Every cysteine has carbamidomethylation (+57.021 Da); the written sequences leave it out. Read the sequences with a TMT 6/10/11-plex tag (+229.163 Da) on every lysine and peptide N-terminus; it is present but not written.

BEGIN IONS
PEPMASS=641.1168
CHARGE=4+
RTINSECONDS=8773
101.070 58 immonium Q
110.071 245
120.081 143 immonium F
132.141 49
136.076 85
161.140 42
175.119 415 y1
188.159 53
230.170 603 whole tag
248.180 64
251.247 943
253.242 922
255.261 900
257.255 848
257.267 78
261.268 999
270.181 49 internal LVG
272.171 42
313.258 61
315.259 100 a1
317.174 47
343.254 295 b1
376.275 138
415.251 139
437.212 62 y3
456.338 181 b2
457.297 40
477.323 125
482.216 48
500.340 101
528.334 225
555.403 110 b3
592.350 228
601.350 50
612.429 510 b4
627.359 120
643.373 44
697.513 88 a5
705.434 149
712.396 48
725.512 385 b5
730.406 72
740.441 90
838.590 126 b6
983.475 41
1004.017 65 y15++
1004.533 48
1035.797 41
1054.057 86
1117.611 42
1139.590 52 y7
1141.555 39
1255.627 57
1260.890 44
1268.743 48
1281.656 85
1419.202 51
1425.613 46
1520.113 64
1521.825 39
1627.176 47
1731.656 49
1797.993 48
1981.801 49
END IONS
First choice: LLVGLLQANRDESKEFDR
Match probability: 0.99
Alternatives: none found
Modified residues: only the fixed ones; Formula: C107[13C]8H191N29[15N]2O34; Residues whose order the peaks leave open: Q7-D11, E12-E15, F16-D17

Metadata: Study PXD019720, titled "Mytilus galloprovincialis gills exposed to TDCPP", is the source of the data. Sample from Mytilus galloprovincialis. Recorded for this sample: run type: fraction series; material: gills; mixed conditions: control, solvent control (acetone) and TDCPP 10 µg/L at 7 and 28 days; extract: high pH reversed-phase peptide fraction; fraction: fraction 7. Protease used: trypsin. Acquisition instrument: LTQ Orbitrap Elite.